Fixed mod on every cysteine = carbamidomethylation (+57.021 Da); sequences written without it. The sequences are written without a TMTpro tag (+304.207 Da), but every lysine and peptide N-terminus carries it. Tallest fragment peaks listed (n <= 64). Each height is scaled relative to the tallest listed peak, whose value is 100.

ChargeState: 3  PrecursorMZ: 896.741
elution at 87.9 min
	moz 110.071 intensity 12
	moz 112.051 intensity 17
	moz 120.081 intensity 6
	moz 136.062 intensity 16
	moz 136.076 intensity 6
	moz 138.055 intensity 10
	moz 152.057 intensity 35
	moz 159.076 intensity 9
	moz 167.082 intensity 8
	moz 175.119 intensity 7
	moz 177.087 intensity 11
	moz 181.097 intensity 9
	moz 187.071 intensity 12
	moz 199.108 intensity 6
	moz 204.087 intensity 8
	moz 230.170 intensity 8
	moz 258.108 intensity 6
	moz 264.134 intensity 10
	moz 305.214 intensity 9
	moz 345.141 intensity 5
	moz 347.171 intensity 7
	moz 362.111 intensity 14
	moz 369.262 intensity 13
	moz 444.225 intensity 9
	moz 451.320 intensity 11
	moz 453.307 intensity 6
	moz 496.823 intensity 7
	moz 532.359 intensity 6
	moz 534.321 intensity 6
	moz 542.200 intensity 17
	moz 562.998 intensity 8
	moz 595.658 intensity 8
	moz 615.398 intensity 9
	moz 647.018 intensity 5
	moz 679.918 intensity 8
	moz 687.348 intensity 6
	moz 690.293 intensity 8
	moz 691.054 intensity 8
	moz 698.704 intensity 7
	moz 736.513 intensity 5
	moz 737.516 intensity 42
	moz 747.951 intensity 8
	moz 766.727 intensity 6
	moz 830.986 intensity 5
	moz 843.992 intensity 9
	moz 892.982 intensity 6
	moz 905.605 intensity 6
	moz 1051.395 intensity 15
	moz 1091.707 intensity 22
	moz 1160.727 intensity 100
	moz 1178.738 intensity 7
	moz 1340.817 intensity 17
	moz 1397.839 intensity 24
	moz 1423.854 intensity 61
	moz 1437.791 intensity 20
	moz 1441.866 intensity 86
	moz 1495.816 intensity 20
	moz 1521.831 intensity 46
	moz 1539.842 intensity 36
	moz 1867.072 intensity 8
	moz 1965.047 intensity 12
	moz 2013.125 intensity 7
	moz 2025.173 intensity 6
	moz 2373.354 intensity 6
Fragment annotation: [(1160.73, "b6-H3PO4"), (737.52, "b1"), (1539.84, "b9-H3PO4"), (1091.71, "b5"), (1051.40, "y10"), (362.11, "internal PPS(+79.97)"), (369.26, "b1^2"), (177.09, "y2"), (159.08, "y2-H2O"), (305.21, "tag ion"), (679.92, "b8-H3PO4^2"), (690.29, "y7"), (496.82, "b4^2"), (905.61, "b3"), (258.11, "internal GEA"), (453.31, "b3^2"), (345.14, "y4-H2O")]
Leading candidate: KPASVS(+79.97)PTT(+79.97)PPS(+79.97)PTEGEAS (toss-up, 60%) or KPASVSPT(+79.97)T(+79.97)PPS(+79.97)PTEGEAS (long shot, 30%)
From protein: Cytoplasmic dynein 1 light intermediate chain 1 (Dync1li1, Q9QXU8); Organism: Rattus norvegicus; Precursor neutral mass: 2687.201 Da

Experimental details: In terms of species, the sample is from Rattus norvegicus. Conditions of this sample: material: hippocampus; time: young adult (8 weeks old at start); extract: phosphopeptide enrichment; tmt mix: ethanol gavage and water gavage rats; fraction: 10. The digest was prepared with trypsin. Instrument for these spectra: Q Exactive HF.